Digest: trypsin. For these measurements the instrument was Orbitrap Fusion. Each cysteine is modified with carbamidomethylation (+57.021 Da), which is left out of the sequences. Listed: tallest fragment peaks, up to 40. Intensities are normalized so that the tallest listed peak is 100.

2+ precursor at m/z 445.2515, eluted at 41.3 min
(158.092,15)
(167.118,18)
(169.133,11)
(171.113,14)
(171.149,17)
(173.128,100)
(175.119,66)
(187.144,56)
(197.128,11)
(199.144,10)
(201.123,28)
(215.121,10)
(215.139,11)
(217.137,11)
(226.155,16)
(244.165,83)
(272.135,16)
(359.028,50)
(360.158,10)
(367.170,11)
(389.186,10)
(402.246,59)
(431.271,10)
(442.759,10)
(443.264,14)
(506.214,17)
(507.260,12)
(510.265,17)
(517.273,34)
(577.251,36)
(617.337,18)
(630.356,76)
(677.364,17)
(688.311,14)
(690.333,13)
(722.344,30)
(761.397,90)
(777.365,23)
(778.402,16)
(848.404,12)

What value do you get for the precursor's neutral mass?
The m/z less the proton mass (1.00728), all multiplied by 2, is 888.488 Da.

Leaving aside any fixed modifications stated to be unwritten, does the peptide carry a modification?
The answer is no.

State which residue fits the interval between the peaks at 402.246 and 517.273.
Spacing 115.027 -> aspartate (D), residue mass 115.027.

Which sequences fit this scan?
KMIDINR (very high)

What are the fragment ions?
y6	761.397
y5	630.356
y1	175.119
y3	402.246
y4	517.273
y2-NH3	272.135
y1-NH3	158.092
internal-MID	360.158
Looks chimeric with: LSIAGNCR [z=2] - b2 201.123, y4 506.214, y5 577.251, y6 690.333, y7 777.365